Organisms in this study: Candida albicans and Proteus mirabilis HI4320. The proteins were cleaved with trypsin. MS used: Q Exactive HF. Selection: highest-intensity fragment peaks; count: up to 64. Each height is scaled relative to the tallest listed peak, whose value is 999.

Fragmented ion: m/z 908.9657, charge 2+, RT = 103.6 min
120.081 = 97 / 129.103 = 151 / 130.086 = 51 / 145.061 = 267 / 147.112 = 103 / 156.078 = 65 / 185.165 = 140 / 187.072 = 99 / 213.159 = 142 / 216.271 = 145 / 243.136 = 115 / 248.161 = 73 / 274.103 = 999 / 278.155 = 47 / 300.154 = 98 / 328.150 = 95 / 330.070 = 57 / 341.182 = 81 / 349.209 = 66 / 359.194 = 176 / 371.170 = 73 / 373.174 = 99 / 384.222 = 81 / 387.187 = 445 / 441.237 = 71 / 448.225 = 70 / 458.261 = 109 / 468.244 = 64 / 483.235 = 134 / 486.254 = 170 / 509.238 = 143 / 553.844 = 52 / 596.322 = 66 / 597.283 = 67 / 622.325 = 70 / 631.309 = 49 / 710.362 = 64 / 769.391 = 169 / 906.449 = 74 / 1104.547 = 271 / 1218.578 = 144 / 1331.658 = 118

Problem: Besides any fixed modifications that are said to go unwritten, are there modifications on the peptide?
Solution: Yes, it carries carbamidomethylation on C13.

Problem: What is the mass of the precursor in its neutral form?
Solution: From (m/z − 1.00728) × 2 we get 1815.917 Da.

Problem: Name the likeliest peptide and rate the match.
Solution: SGEIVLNPTHFLC(+57.02)TTK
Confidence in the match: near certain
Also possible: n/a

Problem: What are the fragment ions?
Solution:
120.081  F immonium
129.103  y1-H2O
130.086  y1-NH3
145.061  b2
147.112  y1
185.165  int. IV-CO
187.072  int. GE
213.159  int. IV
248.161  y2
274.103  b3
300.154  int. GEI
349.209  y3
359.194  a4
387.187  b4
458.261  a5
468.244  b5-H2O
483.235  int. PTHF
486.254  b5
509.238  y4
596.322  int. PTHFL
622.325  y5
769.391  y6
906.449  y7
1104.547  y9

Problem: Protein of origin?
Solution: Probable aminohydrolase (PMI3674, B4EXM4, Proteus mirabilis), residues 206 to 221.